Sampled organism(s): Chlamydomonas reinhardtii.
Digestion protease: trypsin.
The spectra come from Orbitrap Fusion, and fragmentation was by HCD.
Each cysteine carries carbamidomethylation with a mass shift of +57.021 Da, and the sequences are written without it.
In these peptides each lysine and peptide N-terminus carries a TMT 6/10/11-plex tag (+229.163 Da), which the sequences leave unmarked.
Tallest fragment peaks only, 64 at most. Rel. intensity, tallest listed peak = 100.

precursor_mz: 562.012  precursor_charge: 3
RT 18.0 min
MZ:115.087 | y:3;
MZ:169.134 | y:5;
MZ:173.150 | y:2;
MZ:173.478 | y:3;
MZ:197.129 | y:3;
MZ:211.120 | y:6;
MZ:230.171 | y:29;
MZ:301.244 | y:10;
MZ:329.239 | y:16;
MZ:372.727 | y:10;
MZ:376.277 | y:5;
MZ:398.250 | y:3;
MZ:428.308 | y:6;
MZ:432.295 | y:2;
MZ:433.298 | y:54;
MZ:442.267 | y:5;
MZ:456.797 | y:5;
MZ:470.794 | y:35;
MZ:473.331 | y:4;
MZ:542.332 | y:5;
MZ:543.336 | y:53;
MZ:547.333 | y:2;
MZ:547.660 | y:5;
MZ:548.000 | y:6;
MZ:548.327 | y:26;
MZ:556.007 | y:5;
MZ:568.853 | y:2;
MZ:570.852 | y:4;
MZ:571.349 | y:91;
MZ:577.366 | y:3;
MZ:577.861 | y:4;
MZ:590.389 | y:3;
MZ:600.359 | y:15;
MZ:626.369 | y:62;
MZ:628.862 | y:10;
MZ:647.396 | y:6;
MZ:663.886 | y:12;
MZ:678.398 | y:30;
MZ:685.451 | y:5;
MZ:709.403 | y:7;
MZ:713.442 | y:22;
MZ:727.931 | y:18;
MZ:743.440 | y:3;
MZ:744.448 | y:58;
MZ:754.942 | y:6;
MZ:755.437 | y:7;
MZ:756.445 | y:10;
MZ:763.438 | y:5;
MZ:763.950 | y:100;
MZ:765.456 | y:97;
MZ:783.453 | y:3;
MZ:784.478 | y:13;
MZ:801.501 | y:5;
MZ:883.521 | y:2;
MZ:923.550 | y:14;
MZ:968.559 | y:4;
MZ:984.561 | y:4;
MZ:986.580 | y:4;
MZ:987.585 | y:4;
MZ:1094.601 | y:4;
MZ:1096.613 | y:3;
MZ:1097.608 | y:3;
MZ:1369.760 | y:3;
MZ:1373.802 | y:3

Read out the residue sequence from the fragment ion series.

The precursor ion at m/z 562.012 carries charge 3+, so its neutral mass is 1683.014 Da.

y series, C-terminal end first, starting from the mass of water plus a proton (19.018):
y1 376.277: +357.259 = K(+229.16)
y2 433.298: +57.021 = G
y3 548.327: +115.029 = D
y4 647.396: +99.069 = V
y5 744.448: +97.052 = P
Mass difference, last y ion to MH+: 939.57 = an open gap

b series from the N-terminal end, starting value H+ (1.007):
b1 329.239: +328.232 = V with the terminal +229.16
b2 428.308: +99.069 = V
b3 543.336: +115.028 = D
b4 600.359: +57.023 = G
b5 713.442: +113.083 = L/I
b6 784.478: +71.036 = A

Between the cleavages of b 784.478 and y 744.448, by the precursor mass: 156.10 = R

Spectrum assigned to VVDGLARPVDGK (calc. 1683.008 Da). The ladders do not distinguish L from I.

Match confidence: firm, 99%
Fragment assignments: int(PV-CO) 169.134, int(PV) 197.129, whole tag 230.171, a1 301.244, b1 329.239, y5++ 372.727, y1 376.277, int(GLAR) 398.250, b2 428.308, y2 433.298, y6-NH3++ 442.267, b7++ 470.794, b3 543.336, y3 548.327, p-H2O+++ 556.007, b9++ 568.853, y9++ 571.349, b4 600.359, b10++ 626.369, y10++ 628.862, y4 647.396, y11++ 678.398, a5 685.451, b5 713.442, y5 744.448, b6 784.478, y6-NH3 883.521, b7-NH3 923.550